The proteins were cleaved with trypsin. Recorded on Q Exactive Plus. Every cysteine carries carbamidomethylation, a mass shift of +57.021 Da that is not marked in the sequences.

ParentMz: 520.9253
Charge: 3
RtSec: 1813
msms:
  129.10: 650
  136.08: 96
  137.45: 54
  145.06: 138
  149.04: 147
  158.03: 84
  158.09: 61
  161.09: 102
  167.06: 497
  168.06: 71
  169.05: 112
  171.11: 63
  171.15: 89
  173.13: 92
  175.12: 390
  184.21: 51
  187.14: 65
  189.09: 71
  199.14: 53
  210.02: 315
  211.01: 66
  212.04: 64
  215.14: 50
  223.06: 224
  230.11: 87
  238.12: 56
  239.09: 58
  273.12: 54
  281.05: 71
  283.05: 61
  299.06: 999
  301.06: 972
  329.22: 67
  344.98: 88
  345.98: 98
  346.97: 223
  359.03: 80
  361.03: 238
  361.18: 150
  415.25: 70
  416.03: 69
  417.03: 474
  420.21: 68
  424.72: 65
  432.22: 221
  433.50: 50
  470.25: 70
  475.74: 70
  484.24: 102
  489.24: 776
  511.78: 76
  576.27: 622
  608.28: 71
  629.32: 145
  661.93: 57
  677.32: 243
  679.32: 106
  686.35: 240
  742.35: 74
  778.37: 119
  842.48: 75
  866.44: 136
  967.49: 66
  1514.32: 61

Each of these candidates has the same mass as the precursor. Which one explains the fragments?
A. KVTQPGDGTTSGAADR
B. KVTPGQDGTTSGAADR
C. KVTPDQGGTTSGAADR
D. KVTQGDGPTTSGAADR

(D)

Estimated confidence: firm
Explained peaks:
ion	m/z
y(1)	175.12
y(3)	361.18
y(4)	432.22
y(5)	489.24
y(6)	576.27
y(7)	677.32
y(8)	778.37
b(3)	329.22
b(6)	629.32
b(7)	686.35
y(1)-NH3	158.09
y(2)-NH3	273.12
b(9)-H2O	866.44
b(10)-H2O	967.49
b(10)-H2O(2+)	484.24